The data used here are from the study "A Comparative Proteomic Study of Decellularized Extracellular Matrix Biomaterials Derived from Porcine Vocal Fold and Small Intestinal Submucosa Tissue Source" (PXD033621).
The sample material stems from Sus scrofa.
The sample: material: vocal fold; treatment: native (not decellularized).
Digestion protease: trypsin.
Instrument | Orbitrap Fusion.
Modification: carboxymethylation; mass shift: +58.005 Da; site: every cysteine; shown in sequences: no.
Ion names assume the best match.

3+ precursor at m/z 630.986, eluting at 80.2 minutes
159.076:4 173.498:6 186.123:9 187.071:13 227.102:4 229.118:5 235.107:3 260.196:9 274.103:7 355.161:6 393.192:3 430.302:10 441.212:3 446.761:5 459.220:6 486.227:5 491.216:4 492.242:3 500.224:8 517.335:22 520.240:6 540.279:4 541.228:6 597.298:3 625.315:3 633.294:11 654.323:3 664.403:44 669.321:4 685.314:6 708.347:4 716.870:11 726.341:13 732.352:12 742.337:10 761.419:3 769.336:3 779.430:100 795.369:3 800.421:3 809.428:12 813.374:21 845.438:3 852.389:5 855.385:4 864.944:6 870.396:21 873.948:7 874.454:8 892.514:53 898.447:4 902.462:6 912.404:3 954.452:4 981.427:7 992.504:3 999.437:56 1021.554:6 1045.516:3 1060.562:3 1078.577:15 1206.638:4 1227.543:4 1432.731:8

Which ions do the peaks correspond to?
| m/z | ion |
|---|---|
| 260.196 | y2 |
| 430.302 | y4 |
| 517.335 | y5 |
| 664.403 | y6 |
| 779.430 | y7 |
| 892.514 | y8 |
| 446.761 | y8 2+ |
| 1021.554 | y9 |
| 1078.577 | y10 |
| 1206.638 | y12 |
| 1432.731 | y14 |
| 716.870 | y14 2+ |
| 809.428 | y16 2+ |
| 873.948 | y17 2+ |
| 902.462 | y18 2+ |
| 274.103 | b3 |
| 459.220 | b5 |
| 685.314 | b7 |
| 742.337 | b8 |
| 813.374 | b9 |
| 870.396 | b10 |
| 999.437 | b11 |
| 500.224 | b11 2+ |
| 1227.543 | b13 |
| 761.419 | y7-H2O |
| 1060.562 | y10-H2O |
| 800.421 | y16-H2O 2+ |
| 864.944 | y17-H2O 2+ |
| 441.212 | b5-H2O |
| 795.369 | b9-H2O |
| 852.389 | b10-H2O |
| 981.427 | b11-H2O |
| 491.216 | b11-H2O 2+ |
| 625.315 | parent-NH3 3+ |
| 159.076 | internal GE-CO |
| 186.123 | internal GK |
| 187.071 | internal GE |
| 227.102 | internal PE |
| 229.118 | internal LD |
| 235.107 | internal FS |
| 355.161 | internal PEGA |
| 541.228 | internal PEGAGE |
| 874.454 | y17 2+ 13C |

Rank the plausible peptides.
SGEGKPEGAGELDFSGLLK (99%)

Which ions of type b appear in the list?
b3, b5, b7, b8, b9, b10, b11 and b13.

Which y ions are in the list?
y2, y4, y5, y6, y7, y8, y9, y10, y12, y14, y16, y17 and y18.

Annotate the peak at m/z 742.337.
m/z 742.337 = b8; the first 8 residues (SGEGKPEG), charge 1+.